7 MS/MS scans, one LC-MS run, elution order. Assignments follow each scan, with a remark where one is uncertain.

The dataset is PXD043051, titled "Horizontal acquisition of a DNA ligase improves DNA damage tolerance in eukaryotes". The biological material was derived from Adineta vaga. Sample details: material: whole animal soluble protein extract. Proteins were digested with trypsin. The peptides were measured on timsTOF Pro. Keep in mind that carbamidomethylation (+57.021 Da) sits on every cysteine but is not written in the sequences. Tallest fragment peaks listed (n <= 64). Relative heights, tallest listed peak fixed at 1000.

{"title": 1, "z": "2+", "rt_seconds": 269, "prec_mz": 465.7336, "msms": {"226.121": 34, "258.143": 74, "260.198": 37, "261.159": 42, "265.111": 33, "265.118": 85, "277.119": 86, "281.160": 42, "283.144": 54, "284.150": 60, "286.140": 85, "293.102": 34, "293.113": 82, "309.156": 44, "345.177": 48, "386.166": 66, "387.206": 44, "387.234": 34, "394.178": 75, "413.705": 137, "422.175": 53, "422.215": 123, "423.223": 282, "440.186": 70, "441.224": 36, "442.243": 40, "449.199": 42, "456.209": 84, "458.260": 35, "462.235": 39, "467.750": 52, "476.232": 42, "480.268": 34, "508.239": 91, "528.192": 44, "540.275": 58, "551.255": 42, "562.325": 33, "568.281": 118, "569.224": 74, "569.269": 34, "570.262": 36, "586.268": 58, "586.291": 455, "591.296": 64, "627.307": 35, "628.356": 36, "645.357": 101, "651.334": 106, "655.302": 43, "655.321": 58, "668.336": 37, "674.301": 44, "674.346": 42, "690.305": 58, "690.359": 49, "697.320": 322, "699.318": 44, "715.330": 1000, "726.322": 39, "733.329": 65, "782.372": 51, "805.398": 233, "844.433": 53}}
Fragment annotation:
423.223  y3 +FEK
586.291  y4 +Y
715.330  y5 +E
422.215  y6++ +K
345.177  b3 +SKE
508.239  b4 +Y
655.302  b5 +F
258.143  y2-H2O
568.281  y4-H2O
697.320  y5-H2O
413.705  y6-NH3++
265.118  internal EY-CO
277.119  internal FE
293.113  internal EY
569.224  internal EYFE
ID: SKEYFEK, 80%; else other, 20%

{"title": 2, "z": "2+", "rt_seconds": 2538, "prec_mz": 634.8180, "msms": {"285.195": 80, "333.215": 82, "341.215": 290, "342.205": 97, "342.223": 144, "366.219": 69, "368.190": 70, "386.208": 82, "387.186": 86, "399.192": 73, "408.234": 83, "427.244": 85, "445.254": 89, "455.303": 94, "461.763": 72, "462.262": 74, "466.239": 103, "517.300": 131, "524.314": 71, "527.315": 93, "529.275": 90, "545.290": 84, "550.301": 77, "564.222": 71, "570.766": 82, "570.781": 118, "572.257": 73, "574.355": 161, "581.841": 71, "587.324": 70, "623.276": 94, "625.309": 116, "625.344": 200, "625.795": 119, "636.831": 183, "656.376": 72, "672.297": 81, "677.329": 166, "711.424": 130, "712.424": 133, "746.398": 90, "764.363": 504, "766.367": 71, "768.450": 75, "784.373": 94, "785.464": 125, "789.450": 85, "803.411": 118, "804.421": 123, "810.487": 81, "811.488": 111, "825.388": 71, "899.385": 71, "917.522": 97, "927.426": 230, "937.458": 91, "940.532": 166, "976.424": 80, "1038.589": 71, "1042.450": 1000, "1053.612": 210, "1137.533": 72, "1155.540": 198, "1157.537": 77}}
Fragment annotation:
517.300  y4
677.329  y5 +C
764.363  y6 +S
927.426  y7 +Y
1042.450  y8 +D
1155.540  y9 +L
342.205  b3 +ILD
386.208  y3-H2O
387.186  y3-NH3
1137.533  y9-H2O
ID: ILDYSCLQEK, 95%
Elemental formula: C55H89N13O19S

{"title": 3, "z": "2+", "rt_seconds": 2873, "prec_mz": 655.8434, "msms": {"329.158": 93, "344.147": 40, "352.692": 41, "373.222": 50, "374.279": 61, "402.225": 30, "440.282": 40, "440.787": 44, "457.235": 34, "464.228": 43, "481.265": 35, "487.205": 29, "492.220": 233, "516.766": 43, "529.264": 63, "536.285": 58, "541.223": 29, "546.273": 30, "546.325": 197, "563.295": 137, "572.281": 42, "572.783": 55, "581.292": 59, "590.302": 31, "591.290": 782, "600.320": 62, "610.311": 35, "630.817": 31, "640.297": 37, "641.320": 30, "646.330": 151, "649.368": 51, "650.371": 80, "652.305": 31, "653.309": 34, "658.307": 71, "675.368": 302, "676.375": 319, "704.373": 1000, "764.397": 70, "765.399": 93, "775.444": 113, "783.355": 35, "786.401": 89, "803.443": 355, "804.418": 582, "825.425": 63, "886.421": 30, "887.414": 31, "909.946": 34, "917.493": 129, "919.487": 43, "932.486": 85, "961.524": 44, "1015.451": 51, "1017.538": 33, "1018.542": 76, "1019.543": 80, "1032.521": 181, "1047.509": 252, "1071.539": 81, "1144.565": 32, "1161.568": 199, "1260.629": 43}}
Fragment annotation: no ion series assigned
ID: no peptide assigned
Several fragments fit a peptide of similar m/z: RGDYVLVEDIEEGDKVK, 3+, precursor 655.34. Ions: b3 329.158, y3 374.279, b4 492.220, y5 546.325, b5 591.290, y6 675.368, b6 704.373, b7 803.443, y8 917.493, b8 932.486, y9 1032.521, b9 1047.509, y10 1161.568, y11 1260.629

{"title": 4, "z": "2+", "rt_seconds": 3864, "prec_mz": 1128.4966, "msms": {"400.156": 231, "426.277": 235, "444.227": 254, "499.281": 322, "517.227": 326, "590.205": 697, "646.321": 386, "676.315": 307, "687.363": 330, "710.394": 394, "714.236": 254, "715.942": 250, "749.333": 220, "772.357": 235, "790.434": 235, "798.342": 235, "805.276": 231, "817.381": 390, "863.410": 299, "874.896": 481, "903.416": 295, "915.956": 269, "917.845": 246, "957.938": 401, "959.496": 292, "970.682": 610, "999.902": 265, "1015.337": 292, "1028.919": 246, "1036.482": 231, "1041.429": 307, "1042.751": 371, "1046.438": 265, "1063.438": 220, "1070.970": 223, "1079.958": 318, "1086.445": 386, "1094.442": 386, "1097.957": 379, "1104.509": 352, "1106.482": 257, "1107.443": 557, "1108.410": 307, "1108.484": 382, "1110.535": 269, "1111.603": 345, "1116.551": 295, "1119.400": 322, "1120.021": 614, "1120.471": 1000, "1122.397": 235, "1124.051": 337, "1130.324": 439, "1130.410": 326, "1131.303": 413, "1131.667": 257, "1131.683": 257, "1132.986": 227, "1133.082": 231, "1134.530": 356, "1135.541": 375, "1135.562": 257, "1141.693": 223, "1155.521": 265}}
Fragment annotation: no ion series assigned
ID: no reliable match

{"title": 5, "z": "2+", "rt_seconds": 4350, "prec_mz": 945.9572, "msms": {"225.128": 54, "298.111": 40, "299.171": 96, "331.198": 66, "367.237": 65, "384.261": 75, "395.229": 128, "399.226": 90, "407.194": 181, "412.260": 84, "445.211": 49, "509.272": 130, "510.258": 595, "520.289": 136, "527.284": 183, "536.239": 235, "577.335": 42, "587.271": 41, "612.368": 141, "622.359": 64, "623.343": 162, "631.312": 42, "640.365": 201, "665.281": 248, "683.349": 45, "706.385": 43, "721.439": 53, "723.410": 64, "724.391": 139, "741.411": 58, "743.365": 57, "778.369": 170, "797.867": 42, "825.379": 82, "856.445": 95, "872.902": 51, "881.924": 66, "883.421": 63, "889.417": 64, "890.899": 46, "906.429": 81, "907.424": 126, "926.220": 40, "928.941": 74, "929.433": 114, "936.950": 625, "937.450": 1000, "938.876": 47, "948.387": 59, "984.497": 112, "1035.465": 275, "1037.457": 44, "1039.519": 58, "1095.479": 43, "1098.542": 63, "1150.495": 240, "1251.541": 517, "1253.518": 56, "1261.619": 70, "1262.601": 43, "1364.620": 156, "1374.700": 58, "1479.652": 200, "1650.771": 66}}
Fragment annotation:
1150.495  y9
1251.541  y10 +T
1479.652  y12 +LD
299.171  b3 +GLQ
412.260  b4 +I
640.365  b6 +LD
741.411  b7 +T
395.229  b4-NH3
622.359  b6-H2O
623.343  b6-NH3
723.410  b7-H2O
724.391  b7-NH3
384.261  a4
612.368  a6
936.950  p-H2O++
937.450  p-NH3++
ID: GLQILDTMGYVDSHWR, 20%; else GLQIDLTMGYVDSHWR, 10%; else other, 70%
The order of two neighbouring residues is in doubt.

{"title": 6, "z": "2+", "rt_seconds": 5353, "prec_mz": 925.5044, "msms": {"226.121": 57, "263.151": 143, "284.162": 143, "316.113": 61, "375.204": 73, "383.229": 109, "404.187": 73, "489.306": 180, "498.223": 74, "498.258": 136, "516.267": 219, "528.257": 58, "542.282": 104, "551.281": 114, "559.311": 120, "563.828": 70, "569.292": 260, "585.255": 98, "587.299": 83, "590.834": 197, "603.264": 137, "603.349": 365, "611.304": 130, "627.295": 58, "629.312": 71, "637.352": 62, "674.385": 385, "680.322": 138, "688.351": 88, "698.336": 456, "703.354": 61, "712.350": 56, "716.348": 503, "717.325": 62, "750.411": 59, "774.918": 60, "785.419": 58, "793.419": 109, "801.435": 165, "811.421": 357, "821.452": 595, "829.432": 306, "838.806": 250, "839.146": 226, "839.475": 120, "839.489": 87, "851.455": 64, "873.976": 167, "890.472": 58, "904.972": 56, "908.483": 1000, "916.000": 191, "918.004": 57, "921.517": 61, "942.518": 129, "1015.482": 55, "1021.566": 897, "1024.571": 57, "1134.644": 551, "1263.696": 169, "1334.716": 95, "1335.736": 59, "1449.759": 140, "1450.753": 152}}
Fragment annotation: no ion series assigned
ID: not identified

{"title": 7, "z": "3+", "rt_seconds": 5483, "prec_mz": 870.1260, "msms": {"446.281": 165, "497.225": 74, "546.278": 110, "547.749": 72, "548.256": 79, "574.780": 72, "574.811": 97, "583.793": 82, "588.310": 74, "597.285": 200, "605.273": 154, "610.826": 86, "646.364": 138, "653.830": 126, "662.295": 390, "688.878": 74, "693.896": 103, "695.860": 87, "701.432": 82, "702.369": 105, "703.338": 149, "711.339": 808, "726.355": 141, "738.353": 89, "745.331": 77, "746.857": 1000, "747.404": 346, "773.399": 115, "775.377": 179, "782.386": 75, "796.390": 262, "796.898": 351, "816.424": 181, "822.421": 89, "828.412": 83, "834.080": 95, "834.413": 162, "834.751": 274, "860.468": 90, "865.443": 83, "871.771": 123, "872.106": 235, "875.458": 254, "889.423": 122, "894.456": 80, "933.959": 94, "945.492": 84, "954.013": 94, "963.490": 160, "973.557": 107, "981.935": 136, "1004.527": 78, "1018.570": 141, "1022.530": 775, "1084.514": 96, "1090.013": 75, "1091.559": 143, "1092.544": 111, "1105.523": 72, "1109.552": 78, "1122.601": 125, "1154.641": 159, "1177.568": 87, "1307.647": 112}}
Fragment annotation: no ion series assigned
ID: no reliable match